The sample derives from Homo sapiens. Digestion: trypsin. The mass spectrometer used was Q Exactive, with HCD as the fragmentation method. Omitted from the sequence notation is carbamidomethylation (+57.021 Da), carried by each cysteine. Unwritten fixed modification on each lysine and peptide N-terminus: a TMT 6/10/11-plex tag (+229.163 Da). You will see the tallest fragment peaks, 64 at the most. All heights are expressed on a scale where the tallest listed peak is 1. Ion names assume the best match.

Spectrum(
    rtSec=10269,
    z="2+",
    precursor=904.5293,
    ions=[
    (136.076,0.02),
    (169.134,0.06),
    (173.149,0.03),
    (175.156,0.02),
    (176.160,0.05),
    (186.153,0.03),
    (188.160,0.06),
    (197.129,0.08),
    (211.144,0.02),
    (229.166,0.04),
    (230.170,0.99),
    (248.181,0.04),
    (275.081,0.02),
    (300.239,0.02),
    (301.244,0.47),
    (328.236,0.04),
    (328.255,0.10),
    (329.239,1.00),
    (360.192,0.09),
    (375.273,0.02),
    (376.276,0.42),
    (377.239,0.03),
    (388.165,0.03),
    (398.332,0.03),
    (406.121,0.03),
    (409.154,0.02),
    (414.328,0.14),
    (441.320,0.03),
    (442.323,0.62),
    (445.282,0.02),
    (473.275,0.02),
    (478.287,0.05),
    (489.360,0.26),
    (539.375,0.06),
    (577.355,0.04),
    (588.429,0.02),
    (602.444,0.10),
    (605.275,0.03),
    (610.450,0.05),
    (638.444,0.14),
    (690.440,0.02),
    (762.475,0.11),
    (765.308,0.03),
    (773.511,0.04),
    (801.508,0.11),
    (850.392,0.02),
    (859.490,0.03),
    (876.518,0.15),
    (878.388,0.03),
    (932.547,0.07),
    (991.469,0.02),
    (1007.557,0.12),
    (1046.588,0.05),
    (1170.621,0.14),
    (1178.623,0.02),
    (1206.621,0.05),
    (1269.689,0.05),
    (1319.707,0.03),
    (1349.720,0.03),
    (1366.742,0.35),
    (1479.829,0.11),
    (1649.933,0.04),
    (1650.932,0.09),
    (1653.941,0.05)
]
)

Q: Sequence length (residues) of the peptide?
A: Number of residues: 11.

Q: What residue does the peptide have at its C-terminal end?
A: K, lysine.

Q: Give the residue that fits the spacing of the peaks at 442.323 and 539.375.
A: Peak-to-peak difference 97.052; matches proline (P), residue mass 97.053.

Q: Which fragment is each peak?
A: 136.076 [immonium Y], 169.134 [int(PV-CO)], 197.129 [int(PV)], 211.144 [int(LP)], 230.170 [tag ion], 275.081 [int(NC)], 301.244 [a1], 329.239 [b1], 360.192 [int(PVY)], 376.276 [y1], 388.165 [int(NCL)], 406.121 [int(MNC)], 409.154 [int(YMN)], 414.328 [a2], 442.323 [b2], 473.275 [int(LPVY)], 489.360 [y2], 539.375 [b3], 602.444 [y3], 605.275 [int(PVYMN)], 610.450 [a4], 638.444 [b4], 762.475 [y4], 765.308 [int(PVYMNC)], 773.511 [a5], 801.508 [b5], 859.490 [y5-NH3], 876.518 [y5], 932.547 [b6], 1007.557 [y6], 1046.588 [b7], 1170.621 [y7], 1178.623 [a8], 1206.621 [b8], 1269.689 [y8], 1319.707 [b9], 1349.720 [y9-NH3], 1366.742 [y9], 1479.829 [y10]

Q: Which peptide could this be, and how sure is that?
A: VLPVYMNCLLK (prob. 99%)